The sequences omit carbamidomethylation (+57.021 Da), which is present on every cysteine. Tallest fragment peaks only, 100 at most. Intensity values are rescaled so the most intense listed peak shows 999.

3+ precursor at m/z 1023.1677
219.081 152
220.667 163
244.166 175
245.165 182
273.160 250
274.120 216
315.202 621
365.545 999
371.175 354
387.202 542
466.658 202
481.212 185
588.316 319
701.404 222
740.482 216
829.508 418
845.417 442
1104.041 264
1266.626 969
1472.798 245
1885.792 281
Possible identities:
1) GLMSFPLDGNNSTDFIEDWVKICLPAK [possible]
Observed mass: 3066.481 Da
Explained peaks: 219.081 is MS internal; 274.120 is IC internal; 315.202 is y3; 371.175 is b4-H2O; 588.316 is y5; 701.404 is y6; 1104.041 is y19++; 1266.626 is y22++

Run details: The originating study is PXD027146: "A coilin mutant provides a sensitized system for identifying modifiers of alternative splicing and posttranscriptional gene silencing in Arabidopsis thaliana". Species: Arabidopsis thaliana. Sample details: strain: Col-0; material: seedlings; time: 2 weeks old. The digesting enzyme was trypsin. These are HCD spectra acquired on Q Exactive.